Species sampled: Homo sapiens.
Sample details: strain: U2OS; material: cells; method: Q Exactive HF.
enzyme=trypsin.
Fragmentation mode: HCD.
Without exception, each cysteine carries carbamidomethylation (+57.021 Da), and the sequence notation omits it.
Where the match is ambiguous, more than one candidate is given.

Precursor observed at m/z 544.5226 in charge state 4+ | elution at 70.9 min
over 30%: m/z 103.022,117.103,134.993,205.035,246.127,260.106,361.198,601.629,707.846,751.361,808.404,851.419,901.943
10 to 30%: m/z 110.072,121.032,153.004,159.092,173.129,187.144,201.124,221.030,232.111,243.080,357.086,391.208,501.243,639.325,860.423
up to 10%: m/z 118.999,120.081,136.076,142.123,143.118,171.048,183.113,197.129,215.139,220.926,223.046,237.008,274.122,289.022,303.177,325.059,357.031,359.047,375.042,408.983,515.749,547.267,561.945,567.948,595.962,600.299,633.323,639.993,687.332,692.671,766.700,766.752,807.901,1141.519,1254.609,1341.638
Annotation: y2 +WR = 361.198, y9^2+ = 600.299, y12^2+ +SSQ = 751.361, y12^3+ = 501.243, y13^2+ +I = 807.901, y14^2+ +S = 851.419, y14^3+ = 567.948, y15^2+ +T = 901.943, y15^3+ = 601.629, y16^3+ +L = 639.325, y17^3+ +C = 692.671, b2 +VC = 260.106, b13^2+ = 707.846, a2 = 232.111, int(SI-CO) = 173.129, int(SI-H2O) = 183.113, int(LT-CO) = 187.144, int(LT-H2O) = 197.129, int(SI) = 201.124, int(LT) = 215.139, int(CL-CO) = 246.127, int(CL) = 274.122, immonium H = 110.072, immonium W = 159.092
Top hit: VCLTSISSQHSTLREDWR (0.99)
Modified residues: only the fixed ones; Elemental formula: C91H147N29O31S; Calculated monoisotopic mass: 2174.0539 Da; Precursor error: +3.4 ppm; Source protein: Zinc finger protein 114 (ZNF114, Q8NC26); Observed mass: 2174.061 Da; Order taken from the database: S7-Q9, H10-L13, R14-D16, W17-R18